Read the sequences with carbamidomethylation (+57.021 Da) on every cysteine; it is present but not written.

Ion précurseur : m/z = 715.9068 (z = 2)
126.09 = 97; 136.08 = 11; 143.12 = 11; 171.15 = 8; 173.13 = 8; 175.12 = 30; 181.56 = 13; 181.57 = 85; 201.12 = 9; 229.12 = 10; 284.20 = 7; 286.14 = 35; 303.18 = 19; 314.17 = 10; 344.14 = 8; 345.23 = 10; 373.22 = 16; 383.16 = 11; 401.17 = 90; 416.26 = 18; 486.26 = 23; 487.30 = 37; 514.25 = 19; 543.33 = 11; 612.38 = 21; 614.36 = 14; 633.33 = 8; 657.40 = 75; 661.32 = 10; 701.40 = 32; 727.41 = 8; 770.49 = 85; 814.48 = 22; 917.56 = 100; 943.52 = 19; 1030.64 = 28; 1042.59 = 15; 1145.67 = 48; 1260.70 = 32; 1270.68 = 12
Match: K[Acetyl]DDLFIK[Acetyl]AIQR
Match confidence: 0.90
Mods: acetylation on K1 and acetylation on K7
Formula: C65H107N17O19
Explained intensity: 72%
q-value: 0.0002
Annotated peaks: 175.12 [y1]; 303.18 [y2]; 416.26 [y3]; 487.30 [y4]; 657.40 [y5]; 770.49 [y6]; 917.56 [y7]; 1030.64 [y8]; 1145.67 [y9]; 1260.70 [y10]; 286.14 [b2]; 401.17 [b3]; 514.25 [b4]; 661.32 [b5]; 383.16 [b3-H2O]; 143.12 [a1]; 486.26 [a4]; 633.33 [a5]; 201.12 [internal-DL-CO]; 229.12 [internal-DL]; 284.20 [internal-IK[Acetyl]]; 344.14 [internal-DDL]; 126.09 [imm K(ac)-NH3]

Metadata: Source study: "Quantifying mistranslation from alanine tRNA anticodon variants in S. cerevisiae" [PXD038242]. Organism: Saccharomyces cerevisiae. The sample: material: cells; medium: medium lacking leucine and uracil. Digestion of the proteins employed trypsin. Spectra from Orbitrap Eclipse, fragmentation method HCD.